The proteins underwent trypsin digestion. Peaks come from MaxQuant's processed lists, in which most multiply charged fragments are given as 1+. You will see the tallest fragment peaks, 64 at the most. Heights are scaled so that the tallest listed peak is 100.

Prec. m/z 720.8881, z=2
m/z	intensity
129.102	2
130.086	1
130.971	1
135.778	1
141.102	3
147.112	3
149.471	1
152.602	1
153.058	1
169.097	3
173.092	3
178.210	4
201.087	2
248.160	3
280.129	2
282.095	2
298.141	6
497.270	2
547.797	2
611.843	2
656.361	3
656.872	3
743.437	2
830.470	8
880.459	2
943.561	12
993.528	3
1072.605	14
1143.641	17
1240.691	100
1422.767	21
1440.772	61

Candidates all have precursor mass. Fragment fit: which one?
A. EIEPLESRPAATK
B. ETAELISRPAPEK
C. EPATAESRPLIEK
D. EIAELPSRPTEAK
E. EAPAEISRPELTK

E = EAPAEISRPELTK.

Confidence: 0.99
Peak assignments:
147.112 y1
248.160 y2
743.437 y6
830.470 y7
943.561 y8
1072.605 y9
1143.641 y10
1240.691 y11
656.361 y12++
201.087 b2
298.141 b3
129.102 y1-H2O
130.086 y1-NH3
611.843 y11-H2O++
280.129 b3-H2O
173.092 a2
1440.772 prec
141.102 internal AP-CO
169.097 internal AP